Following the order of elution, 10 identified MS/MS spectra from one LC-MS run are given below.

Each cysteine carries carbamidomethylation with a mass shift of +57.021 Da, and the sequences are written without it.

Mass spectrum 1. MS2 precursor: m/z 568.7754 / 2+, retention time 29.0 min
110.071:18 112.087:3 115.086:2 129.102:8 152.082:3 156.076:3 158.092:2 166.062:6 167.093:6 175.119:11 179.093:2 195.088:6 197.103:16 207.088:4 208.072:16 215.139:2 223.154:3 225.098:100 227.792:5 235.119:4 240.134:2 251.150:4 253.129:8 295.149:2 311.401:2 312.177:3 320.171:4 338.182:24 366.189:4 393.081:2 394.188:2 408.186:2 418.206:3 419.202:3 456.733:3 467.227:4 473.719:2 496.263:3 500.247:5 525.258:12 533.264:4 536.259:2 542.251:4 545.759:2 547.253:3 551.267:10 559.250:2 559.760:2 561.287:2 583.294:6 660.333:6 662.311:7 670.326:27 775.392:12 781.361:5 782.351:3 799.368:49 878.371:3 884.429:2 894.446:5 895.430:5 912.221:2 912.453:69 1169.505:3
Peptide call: SHLESSSRPH
Assignment confidence: 99%
Chemical formula: C46H73N17O17 | From protein: Uridine-cytidine kinase 1 (Uck1, P52623) | Protein's organism: Mus musculus
Peak annotations: H immonium 110.07, R-NH3 immonium 112.09, y1 156.08, a2 197.10, b2-H2O 207.09, int HL-CO 223.15, b2 225.10, y2-H2O 235.12, int HL 251.15, y2 253.13, b3-H2O 320.17, b3 338.18, int SSSR 418.21, y8++ 456.73, b4 467.23, y4 496.26, y9++ 525.26, y5 583.29, y6 670.33, y7-H2O 781.36, y7 799.37, b8 884.43, y8-H2O 894.45, y8-NH3 895.43, y8 912.45

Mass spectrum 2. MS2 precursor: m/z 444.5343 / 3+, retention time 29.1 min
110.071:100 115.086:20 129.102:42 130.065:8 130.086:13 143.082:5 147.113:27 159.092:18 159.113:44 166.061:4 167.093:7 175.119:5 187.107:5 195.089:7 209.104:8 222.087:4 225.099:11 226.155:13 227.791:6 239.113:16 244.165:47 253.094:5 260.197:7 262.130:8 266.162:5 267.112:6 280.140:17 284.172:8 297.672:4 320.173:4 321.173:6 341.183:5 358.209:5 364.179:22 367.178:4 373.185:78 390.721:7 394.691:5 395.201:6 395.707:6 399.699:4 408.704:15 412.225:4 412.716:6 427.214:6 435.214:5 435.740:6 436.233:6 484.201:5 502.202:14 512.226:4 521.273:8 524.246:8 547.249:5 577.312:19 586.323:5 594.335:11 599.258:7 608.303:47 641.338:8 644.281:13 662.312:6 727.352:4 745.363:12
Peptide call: THHDNWQEHK
Assignment confidence: 90%
Chemical formula: C57H78N20O18 | From protein: Proteasome activator complex subunit 4 (Psme4, Q5SSW2) | Protein's organism: Mus musculus
Peak annotations: H immonium 110.07, y1-H2O 129.10, y1-NH3 130.09, y1 147.11, W immonium 159.09, b2 239.11, y2-H2O 266.16, y2 284.17, y5++ 364.18, y3-H2O 395.20, y4-NH3 524.25, y8++ 547.25, y5 727.35

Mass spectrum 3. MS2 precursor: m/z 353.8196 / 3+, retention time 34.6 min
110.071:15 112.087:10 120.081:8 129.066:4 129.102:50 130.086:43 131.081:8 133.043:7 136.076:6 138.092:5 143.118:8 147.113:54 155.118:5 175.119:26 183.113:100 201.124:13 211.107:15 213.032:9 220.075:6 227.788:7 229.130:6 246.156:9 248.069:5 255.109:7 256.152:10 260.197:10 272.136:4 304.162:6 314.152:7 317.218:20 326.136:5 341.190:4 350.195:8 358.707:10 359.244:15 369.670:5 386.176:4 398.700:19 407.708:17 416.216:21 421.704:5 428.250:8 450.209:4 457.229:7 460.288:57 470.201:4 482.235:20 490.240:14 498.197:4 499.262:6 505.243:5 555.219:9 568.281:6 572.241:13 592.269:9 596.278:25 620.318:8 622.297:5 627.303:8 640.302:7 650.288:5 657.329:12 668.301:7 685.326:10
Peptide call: CSGQHWER
Assignment confidence: 90%
Chemical formula: C43H62N16O14S | From protein: Stromal cell-derived factor 2-like protein 1 (Sdf2l1, Q9ESP1) | Protein's organism: Mus musculus
Peak annotations: H immonium 110.07, R-NH3 immonium 112.09, a1 133.04, y1 175.12, a2 220.08, b2 248.07, y2 304.16, y4++ 314.15, y5-NH3++ 369.67, y7++ 450.21, y3 490.24, y4 627.30

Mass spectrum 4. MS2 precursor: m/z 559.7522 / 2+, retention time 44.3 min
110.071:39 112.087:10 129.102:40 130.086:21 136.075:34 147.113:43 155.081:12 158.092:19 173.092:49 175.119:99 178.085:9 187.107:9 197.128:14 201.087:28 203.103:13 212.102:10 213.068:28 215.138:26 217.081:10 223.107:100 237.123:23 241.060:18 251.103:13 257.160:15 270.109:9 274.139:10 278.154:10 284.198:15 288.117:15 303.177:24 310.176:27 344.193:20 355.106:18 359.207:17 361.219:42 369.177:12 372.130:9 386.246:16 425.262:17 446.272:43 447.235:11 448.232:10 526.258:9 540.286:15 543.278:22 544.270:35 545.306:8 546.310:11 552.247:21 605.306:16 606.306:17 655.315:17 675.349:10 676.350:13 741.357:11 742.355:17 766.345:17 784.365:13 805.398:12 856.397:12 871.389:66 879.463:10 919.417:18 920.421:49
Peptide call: AEDEEELQR
Assignment confidence: 95%
Chemical formula: C44H71N13O21 | From protein: Inverted formin-2 (Inf2, Q0GNC1) | Protein's organism: Mus musculus
Peak annotations: R-NH3 immonium 112.09, y1-NH3 158.09, a2 173.09, y1 175.12, b2 201.09, a3 288.12, y2 303.18, y4 545.31

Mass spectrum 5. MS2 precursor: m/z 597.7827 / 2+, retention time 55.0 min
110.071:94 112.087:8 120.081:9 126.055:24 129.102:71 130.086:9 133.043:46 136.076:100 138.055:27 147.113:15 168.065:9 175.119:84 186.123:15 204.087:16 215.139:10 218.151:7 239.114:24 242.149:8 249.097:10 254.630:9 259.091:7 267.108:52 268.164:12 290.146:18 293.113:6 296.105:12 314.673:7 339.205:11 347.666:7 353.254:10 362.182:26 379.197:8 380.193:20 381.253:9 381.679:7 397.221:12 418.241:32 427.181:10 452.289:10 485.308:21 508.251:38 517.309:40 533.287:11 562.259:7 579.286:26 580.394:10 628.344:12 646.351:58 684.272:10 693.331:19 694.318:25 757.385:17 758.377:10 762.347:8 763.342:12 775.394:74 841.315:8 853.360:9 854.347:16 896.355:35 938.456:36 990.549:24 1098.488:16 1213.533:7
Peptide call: LGKPDFDCSR
Assignment confidence: 90%
Chemical formula: C50H79N15O17S | From protein: FAD-linked sulfhydryl oxidase ALR (Gfer, P56213) | Protein's organism: Mus musculus
Peak annotations: R-NH3 immonium 112.09, F immonium 120.08, C(cam) immonium 133.04, y1 175.12, y5 684.27, y7 896.36
Looks chimeric with: HELQANCYEEVKDR, charge 3, m/z 597.61; its peaks: b2 267.11, y2 290.15, b3 380.19, y3 418.24, b4 508.25, y4 517.31, b5 579.29, y5 646.35, b6 693.33, y6 775.39, b7 853.36, y7 938.46, y8 1098.49

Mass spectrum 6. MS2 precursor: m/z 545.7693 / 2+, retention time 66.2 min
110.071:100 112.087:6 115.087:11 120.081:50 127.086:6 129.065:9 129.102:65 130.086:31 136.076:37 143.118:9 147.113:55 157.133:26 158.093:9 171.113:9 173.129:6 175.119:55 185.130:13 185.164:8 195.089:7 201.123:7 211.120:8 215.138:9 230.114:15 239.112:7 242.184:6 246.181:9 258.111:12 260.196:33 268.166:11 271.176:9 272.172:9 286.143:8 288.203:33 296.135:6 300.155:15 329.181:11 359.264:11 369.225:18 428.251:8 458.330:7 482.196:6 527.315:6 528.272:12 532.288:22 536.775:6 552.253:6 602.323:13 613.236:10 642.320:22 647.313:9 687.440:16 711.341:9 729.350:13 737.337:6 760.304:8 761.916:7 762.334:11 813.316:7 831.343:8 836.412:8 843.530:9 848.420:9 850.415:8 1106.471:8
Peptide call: HTNEMFAIK
Assignment confidence: 99%
Chemical formula: C48H75N13O14S | From protein: Serine/threonine-protein kinase N2 (Pkn2, Q8BWW9) | Protein's organism: Mus musculus
Peak annotations: H immonium 110.07, F immonium 120.08, y1-H2O 129.10, y1-NH3 130.09, y1 147.11, a2 211.12, b2 239.11, y2-H2O 242.18, y2 260.20, b4 482.20, b5 613.24, b6 760.30, b7 831.34
Looks chimeric with: ARPTTDSFDDYPPR, charge 3, m/z 546.59; its peaks: y1 175.12, y2 272.17, y3 369.23, y4 532.29, b6 642.32, y5 647.31, b7 729.35, y6 762.33, b10 1106.47

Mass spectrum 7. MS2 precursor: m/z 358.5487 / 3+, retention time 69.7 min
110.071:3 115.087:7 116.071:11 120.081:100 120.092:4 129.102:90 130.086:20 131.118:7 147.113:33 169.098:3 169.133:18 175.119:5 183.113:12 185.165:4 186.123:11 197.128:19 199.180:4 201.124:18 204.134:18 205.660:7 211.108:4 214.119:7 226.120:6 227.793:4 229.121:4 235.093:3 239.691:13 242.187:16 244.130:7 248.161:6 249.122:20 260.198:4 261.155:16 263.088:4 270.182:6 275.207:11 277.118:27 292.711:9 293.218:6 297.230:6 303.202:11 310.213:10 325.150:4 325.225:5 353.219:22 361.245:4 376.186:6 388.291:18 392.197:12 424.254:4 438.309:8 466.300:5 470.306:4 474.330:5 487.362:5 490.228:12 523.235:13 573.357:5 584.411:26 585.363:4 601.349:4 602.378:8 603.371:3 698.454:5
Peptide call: FEVNPVLKK
Assignment confidence: 99%
Chemical formula: C51H84N12O13 | From protein: CTP synthase 1 (Ctps1, P70698) | Protein's organism: Mus musculus
Peak annotations: F immonium 120.08, y1-H2O 129.10, y1-NH3 130.09, y1 147.11, a2 249.12, y2 275.21, b2 277.12, y5++ 292.71, int PVL 310.21, b3 376.19, y3 388.29, int NPVL 424.25, int PVLK 438.31, y4 487.36, b4 490.23, y5 584.41, y6 698.45

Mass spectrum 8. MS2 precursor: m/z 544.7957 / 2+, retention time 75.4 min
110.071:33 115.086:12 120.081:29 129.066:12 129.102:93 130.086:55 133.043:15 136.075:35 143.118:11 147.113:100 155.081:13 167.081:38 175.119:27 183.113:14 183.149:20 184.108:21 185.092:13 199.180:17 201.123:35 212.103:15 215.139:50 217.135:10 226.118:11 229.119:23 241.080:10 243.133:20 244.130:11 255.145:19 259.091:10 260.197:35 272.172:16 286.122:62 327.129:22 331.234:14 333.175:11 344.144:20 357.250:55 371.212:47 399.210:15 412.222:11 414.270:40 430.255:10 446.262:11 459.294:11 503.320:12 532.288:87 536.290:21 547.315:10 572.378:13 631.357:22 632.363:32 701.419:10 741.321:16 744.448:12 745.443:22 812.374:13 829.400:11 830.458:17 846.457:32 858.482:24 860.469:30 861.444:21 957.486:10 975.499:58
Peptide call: LEGELTLADK
Assignment confidence: 99%
Chemical formula: C47H81N11O18 | From protein: AHNAK nucleoprotein 2 (Ahnak2, A0A7N9VR94) | Protein's organism: Mus musculus
Peak annotations: y1-H2O 129.10, y1-NH3 130.09, y1 147.11, a2 215.14, b2 243.13, y2-H2O 244.13, y3 333.18, y4 446.26, p-NH3++ 536.29, y5 547.32, y8 846.46, y9-H2O 957.49, y9 975.50

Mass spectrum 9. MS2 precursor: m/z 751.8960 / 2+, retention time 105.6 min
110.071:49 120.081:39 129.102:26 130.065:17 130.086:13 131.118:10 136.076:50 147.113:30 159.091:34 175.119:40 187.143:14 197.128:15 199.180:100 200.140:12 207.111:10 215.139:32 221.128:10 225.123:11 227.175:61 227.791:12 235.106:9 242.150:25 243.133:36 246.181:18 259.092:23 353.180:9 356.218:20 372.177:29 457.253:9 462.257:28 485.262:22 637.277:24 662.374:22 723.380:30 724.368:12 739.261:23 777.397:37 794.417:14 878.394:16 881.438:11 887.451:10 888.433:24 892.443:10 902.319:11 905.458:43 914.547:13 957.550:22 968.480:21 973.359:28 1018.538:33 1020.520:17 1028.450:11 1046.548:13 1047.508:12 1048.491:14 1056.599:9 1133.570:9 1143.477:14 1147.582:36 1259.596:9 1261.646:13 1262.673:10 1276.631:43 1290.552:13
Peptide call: ILEEIQDSLSEVK
Assignment confidence: 90%
Chemical formula: C65H111N15O25
Peak annotations: y1-H2O 129.10, y1-NH3 130.09, y1 147.11, a2 199.18, b2 227.18, y2 246.18, b3 356.22, int LEE 372.18, y4 462.26, b4 485.26, y6 662.37, y7 777.40, y8-H2O 887.45, y8-NH3 888.43, y8 905.46, y9 1018.54, y10 1147.58, y11-NH3 1259.60, y11 1276.63
Looks chimeric with: ITFDDYIACCVK, charge 2, m/z 752.84; its peaks: b2 215.14, y5 637.28, y8 1028.45, y9 1143.48, y10 1290.55

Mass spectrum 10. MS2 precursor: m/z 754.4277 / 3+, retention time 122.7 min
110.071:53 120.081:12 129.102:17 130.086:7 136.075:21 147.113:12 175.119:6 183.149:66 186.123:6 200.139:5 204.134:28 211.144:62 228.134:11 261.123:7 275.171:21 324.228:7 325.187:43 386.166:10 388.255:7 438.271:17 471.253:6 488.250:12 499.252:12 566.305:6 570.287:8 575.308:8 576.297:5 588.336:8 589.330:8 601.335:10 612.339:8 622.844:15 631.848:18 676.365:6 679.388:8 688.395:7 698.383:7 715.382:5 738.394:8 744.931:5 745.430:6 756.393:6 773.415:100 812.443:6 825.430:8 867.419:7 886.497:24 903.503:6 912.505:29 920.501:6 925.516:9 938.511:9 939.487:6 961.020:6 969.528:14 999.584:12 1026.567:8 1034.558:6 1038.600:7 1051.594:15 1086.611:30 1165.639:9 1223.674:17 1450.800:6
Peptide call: IPLNPYLNLHSLLPSSNLAGK
Assignment confidence: 99%
Chemical formula: C104H169N27O29
Peak annotations: H immonium 110.07, y1-H2O 129.10, y1-NH3 130.09, Y immonium 136.08, y1 147.11, a2 183.15, y2-H2O 186.12, int LN-CO 200.14, y2 204.13, b2 211.14, int LN 228.13, int PY 261.12, y3 275.17, b3 324.23, int PLN 325.19, int PSSN 386.17, y4 388.26, b4 438.27, int LNPY 488.25, int PSSNL 499.25, int PSSNLA 570.29, b10++ 588.34, y6 589.33, int PYLNL 601.34, y12++ 612.34, b11-H2O++ 622.84, b11++ 631.85, y7 676.37, b12-H2O++ 679.39, b12++ 688.40, b6 698.38, int PYLNLH 738.39, b13++ 744.93, b13++ iso1 745.43, y8-NH3 756.39, y8 773.42, y9 886.50, y17-H2O++ 903.50, y17++ 912.51, b8 925.52, y18-NH3++ 961.02, y18++ 969.53, y10 999.58, b9 1038.60, y11 1086.61, y12 1223.67, y14 1450.80

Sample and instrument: Derived from Mus musculus. Cleaved with trypsin. The instrument was Orbitrap Exploris 480, and the fragmentation method was HCD.